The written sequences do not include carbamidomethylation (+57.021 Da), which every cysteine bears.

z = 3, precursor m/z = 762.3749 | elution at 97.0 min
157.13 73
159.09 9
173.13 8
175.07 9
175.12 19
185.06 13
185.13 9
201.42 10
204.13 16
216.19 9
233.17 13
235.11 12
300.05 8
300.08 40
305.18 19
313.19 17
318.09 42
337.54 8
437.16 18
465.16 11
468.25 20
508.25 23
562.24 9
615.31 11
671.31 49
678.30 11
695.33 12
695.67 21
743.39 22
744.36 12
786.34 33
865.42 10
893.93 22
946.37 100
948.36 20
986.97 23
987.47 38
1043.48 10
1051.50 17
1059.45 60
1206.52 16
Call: AIQWGEDGRPFHYLFYTGK, 99%
Mods: none
Precursor error: -1.6 ppm
Explained intensity: 32%
Bonds covered: 9 of 18
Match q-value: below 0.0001
Protein match: Small ribosomal subunit protein uS9m (MRPS9, P82933)
Protein positions: 137-155
Marked peaks:
ion	m/z
a2+	157.13
imm(W)	159.09
b2+	185.13
y2+	204.13
y3+	305.18
b3+	313.19
y4+	468.25
y5+	615.31
y12++	743.39
y14++	865.42
y15++	893.93
y16++	986.97
y16++ iso1	987.47
Likely interfering peptide: DSDFLCDYGFER [z=2] - y1+ 175.12, b3+ 318.09, b4+ 465.16, y4+ 508.25, y5+ 671.31, y6+ 786.34, y7+ 946.37, y9+ 1206.52

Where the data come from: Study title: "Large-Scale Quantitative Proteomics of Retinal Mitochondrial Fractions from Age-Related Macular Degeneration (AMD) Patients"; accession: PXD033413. The sample was obtained from Homo sapiens. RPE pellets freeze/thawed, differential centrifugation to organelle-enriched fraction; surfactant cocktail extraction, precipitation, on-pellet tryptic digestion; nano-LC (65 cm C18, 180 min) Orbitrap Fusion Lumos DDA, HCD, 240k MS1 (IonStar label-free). Conditions of this sample: material: retinal pigment epithelium, organelle-enriched fraction; clinical group: early AMD (Minnesota Grading System stage 2). Proteins were subjected to digestion with trypsin. What were the spectra measured on? Orbitrap Fusion Lumos.